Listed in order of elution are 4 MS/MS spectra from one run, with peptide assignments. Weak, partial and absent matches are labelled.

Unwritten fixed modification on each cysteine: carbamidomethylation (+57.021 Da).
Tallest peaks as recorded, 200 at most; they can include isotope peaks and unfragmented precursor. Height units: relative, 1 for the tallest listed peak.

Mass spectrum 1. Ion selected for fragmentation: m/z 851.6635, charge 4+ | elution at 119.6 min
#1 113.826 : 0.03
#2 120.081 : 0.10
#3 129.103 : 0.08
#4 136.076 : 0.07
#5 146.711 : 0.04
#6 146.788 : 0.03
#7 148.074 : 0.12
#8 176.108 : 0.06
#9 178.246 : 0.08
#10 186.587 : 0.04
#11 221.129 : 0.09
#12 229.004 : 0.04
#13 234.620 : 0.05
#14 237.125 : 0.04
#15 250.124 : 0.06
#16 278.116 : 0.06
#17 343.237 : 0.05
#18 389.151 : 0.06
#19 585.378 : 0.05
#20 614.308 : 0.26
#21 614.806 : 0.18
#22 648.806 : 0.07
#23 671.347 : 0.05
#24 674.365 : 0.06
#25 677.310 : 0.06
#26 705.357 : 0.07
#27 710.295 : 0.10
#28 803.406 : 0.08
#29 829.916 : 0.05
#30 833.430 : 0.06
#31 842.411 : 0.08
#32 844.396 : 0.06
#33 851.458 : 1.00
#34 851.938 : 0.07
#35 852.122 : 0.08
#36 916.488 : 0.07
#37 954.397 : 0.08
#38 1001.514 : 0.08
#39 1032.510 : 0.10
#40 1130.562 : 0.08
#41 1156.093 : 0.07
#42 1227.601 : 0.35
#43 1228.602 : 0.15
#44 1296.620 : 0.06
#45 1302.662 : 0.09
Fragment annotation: 343.237 y3 +PVK, 585.378 y5 +KN, 1001.514 y8 +DWD, 1130.562 y9 +E, 1227.601 y10 +P, 614.308 y10 2+, 129.103 y1-H2O, 221.129 a2, 120.081 Imm-F, 136.076 Imm-Y, 614.806 y10 2+ M+1, 1228.602 y10 M+1
Likeliest peptide: FTQNYLDGSVKPHLMSEDIPEDWDKNPVK isolated at M+1 (weak)

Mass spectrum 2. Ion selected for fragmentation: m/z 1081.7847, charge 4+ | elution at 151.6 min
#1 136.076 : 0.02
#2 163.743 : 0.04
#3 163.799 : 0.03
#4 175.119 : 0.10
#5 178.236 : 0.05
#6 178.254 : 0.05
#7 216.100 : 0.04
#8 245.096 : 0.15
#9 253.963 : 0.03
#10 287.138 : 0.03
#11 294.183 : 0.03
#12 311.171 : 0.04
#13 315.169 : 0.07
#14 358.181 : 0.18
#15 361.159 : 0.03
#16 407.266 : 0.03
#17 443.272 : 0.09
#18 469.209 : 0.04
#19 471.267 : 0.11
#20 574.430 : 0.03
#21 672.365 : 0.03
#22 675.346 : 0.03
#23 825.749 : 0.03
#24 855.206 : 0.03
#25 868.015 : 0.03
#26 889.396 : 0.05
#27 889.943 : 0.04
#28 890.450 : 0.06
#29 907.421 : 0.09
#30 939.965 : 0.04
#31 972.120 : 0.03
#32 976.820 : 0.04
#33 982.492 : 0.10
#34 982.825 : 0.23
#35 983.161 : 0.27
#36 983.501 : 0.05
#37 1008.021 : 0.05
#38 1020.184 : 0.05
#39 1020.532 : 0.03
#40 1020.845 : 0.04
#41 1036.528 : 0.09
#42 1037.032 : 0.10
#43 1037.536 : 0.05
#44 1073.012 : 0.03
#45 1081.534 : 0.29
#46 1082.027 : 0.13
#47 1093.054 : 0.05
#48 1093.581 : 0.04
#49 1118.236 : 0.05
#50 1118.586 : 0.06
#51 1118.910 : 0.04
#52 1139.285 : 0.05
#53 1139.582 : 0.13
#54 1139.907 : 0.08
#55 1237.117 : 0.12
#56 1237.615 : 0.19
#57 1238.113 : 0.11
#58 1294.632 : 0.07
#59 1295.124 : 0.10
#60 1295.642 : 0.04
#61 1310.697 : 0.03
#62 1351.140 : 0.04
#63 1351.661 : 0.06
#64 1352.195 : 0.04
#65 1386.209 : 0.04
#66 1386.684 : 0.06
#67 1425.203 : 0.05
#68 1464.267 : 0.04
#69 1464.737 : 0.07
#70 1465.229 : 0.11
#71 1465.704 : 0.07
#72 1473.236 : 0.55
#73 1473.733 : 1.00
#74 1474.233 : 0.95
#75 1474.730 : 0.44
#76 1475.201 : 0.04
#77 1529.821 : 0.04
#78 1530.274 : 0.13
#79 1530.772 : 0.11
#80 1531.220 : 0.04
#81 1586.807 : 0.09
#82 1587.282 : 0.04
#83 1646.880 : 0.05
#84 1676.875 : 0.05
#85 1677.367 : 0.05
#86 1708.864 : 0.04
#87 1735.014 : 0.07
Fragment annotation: 175.119 y1 +R, 889.943 y15 2+, 1008.021 y17 2+ +HV, 1036.528 y18 2+ +G, 1237.117 y21 2+ +CQI, 1294.632 y22 2+ +D, 1473.236 y25 2+ +PFL, 982.492 y25 3+, 1020.184 y26 3+ +I, 907.421 b10, 1464.737 y25-NH3 2+, 216.100 ASG internal, 287.138 ASGA internal, 358.181 PM[Oxidation]I internal, 471.267 PM[Oxidation]II internal, 136.076 Imm-Y, 890.450 y15 2+ M+1, 982.825 y25 3+ M+1, 983.161 y25 3+ M+2, 983.501 y25 3+ M+3, 1037.032 y18 2+ M+1, 1037.536 y18 2+ M+2, 1237.615 y21 2+ M+1, 1238.113 y21 2+ M+2, 1295.124 y22 2+ M+1, 1465.229 y25-NH3 2+ M+1, 1473.733 y25 2+ M+1, 1474.233 y25 2+ M+2, 1474.730 y25 2+ M+3
Likeliest peptide: LGYSASGAAEPM[Oxidation]IIPFLDCQIGHVTLSEGYERPELTLDR isolated at M+2 (moderate) / LGYSASGAAEP[Oxidation]MIIPFLDCQIGHVTLSEGYERPELTLDR isolated at M+2 (very weak)
Positional isomers that this scan does not fully resolve.
From protein: Proteasome subunit beta type-1 (pbs-6, P34286) | Position in protein: 176-214

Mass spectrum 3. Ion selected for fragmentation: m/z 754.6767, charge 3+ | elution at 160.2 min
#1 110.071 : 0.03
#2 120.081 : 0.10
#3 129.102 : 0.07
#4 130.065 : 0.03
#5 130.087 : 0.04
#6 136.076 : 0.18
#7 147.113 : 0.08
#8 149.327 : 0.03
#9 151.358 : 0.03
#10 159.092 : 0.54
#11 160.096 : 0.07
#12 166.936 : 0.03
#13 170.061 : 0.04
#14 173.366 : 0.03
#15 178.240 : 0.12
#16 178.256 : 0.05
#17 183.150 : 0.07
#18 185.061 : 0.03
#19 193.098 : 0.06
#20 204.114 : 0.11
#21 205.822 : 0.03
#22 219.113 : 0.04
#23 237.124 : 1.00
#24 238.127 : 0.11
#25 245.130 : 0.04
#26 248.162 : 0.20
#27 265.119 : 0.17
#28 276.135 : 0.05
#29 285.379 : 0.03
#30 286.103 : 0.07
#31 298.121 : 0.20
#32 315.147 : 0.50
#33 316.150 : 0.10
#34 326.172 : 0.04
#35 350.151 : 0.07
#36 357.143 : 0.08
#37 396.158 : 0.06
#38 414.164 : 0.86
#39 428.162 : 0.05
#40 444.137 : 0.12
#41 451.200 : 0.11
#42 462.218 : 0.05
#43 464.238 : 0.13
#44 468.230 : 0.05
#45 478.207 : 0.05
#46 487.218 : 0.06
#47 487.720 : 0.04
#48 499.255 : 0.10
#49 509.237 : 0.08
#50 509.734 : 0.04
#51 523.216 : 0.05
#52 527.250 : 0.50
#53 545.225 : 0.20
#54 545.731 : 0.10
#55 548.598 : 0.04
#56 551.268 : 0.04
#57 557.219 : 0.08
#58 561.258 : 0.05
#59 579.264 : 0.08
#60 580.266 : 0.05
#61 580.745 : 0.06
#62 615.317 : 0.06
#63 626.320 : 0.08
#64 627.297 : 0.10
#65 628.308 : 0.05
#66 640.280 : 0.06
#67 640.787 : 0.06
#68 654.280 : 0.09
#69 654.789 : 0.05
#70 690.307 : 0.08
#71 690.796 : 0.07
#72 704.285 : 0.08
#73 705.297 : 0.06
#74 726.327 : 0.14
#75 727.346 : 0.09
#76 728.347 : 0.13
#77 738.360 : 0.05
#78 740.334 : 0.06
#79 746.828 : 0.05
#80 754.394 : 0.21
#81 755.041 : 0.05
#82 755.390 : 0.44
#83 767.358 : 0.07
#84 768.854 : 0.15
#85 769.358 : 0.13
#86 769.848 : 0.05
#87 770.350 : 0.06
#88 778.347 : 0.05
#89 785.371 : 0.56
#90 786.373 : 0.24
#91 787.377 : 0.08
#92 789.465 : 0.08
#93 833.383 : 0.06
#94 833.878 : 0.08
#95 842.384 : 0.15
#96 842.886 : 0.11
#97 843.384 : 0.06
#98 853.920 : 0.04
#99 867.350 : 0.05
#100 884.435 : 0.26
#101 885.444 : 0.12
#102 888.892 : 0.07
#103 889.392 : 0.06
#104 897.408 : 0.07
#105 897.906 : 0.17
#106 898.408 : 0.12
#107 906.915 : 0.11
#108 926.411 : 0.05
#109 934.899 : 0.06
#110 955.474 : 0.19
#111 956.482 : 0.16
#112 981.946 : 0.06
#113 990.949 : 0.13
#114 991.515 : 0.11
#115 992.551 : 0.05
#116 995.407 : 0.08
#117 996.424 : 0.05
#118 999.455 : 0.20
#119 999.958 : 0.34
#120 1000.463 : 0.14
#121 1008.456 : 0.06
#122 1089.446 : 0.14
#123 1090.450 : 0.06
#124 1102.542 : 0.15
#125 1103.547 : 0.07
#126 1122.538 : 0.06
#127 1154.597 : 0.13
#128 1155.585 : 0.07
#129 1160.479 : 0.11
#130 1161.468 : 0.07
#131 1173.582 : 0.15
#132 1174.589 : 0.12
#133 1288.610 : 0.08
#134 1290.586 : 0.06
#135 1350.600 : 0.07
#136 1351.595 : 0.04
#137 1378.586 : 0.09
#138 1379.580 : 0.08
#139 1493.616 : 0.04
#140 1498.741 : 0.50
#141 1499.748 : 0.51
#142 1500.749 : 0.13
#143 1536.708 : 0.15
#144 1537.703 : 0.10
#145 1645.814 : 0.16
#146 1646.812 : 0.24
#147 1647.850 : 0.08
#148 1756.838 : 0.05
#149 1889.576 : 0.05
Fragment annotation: 147.113 y1 +K, 248.162 y2 +T, 464.238 y4 +SE, 627.297 y5 +Y, 728.347 y6 +T, 785.371 y7 +G, 884.435 y8 +V, 955.474 y9 +A, 1102.542 y10 +F, 1173.582 y11 +A, 1536.708 y14 +PLD[Cation:K], 768.854 y14 2+, 842.384 y15 2+ +F, 999.455 y17 2+ +WQ, 265.119 b2 +TY, 451.200 b3 +W, 579.264 b4 +Q, 726.327 b5 +F, 1089.446 b8 +PLD[Cation:K], 1160.479 b9 +A, 1378.586 b11 +FA, 129.102 y1-H2O, 130.087 y1-NH3, 767.358 y7-H2O, 1155.585 y11-H2O, 833.383 y15-H2O 2+, 833.878 y15-NH3 2+, 897.408 y16-H2O 2+, 897.906 y16-NH3 2+, 990.949 y17-NH3 2+, 237.124 a2, 1350.600 a11, 219.113 AF internal, 245.130 FP internal, 276.135 QF internal, 315.147 WQ internal, 350.151 YW internal, 462.218 WQF internal, 478.207 YWQ internal, 120.081 Imm-F, 136.076 Imm-Y, 159.092 Imm-W, 160.096 Imm-W M+1, 238.127 a2 M+1, 316.150 WQ internal M+1, 580.266 b4 M+1, 769.358 y14 2+ M+1, 786.373 y7 M+1, 787.377 y7 M+2, 842.886 y15 2+ M+1, 843.384 y15 2+ M+2, 885.444 y8 M+1, 898.408 y16-NH3 2+ M+1, 956.482 y9 M+1, 999.958 y17 2+ M+1, 1000.463 y17 2+ M+2, 1090.450 b8 M+1, 1103.547 y10 M+1, 1174.589 y11 M+1, 1351.595 a11 M+1, 1379.580 b11 M+1, 1537.703 y14 M+1
Likeliest peptide: TYWQFPLDAFAVGTYSETK + a potassium ion in place of a proton (+37.956 Da) (site open) (strong)
From protein: Aspartic protease 1 (asp-1, G5EEI4) | Position in protein: 253-271

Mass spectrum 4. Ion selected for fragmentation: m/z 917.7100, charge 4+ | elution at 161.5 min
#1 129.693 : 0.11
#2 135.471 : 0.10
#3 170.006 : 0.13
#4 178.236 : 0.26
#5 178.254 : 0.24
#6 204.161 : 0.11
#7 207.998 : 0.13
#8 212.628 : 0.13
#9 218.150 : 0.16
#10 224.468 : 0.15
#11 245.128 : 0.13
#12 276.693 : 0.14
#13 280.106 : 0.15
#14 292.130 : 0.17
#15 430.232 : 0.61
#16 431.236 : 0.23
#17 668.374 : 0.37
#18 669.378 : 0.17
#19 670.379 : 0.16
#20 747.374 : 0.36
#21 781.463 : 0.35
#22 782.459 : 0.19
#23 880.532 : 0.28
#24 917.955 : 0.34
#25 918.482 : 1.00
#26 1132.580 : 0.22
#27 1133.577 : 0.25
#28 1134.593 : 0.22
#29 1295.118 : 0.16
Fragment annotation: 218.150 y2 +AK, 430.232 y4 +PD, 747.374 y7 +GM[Oxidation]I, 668.374 b6, 781.463 b7 +I, 880.532 b8 +V, 292.130 YQ internal, 431.236 IGM[Oxidation]I internal, 669.378 b6 M+1, 782.459 b7 M+1
Likeliest peptide: RVPDSLIVADTVTSVYQISQSVGCCAIGM[Oxidation]IPDAK isolated at M+1 (weak)

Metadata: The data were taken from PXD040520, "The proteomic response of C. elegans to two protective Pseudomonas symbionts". The sample comes from Caenorhabditis elegans. Sample details: material: whole body; genotype: wild type; treatment: Pseudomonas lurida MYb11; time: 12 h post L4 (young adult); medium: peptone-free medium plates. Digestion protease: trypsin. These are HCD spectra acquired on Orbitrap Fusion Lumos.